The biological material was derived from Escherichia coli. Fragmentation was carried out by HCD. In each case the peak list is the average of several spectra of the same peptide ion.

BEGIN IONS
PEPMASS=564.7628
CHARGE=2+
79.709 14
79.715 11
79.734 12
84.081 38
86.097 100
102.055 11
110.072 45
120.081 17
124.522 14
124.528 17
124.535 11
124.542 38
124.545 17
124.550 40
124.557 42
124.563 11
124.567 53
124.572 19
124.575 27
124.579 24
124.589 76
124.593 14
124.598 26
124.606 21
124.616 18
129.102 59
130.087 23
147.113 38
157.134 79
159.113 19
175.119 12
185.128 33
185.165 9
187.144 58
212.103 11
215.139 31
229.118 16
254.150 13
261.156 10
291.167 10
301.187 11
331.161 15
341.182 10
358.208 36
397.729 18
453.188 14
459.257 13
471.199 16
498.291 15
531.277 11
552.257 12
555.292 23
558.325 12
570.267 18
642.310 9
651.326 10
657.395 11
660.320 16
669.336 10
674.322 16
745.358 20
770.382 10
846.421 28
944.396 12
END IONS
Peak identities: Imm-L/I (86.097) | a2 (157.134) | y1-H2O (129.102) | y1 (147.113) | Imm-K-NH3 (84.081) | b2 (185.128) | y8-H3PO4 (846.421) | y1-NH3 (130.087) | y6-H3PO4 (660.320) | y3-H2O (331.161) | b3-H2O (254.150) | y8 (944.396) | Imm-E (102.055) | y5-H3PO4 (531.277)
Sequence: ALSVET[Phospho]VDSK (confidence 0.55) or ALSVETVDS[Phospho]K (confidence 0.25) or ALS[Phospho]VETVDSK (confidence 0.10)
Localization is not certain.
From protein: D-2-hydroxyglutarate dehydrogenase (ydiJ, P77748) | Residues: 310-319 | Species: Escherichia coli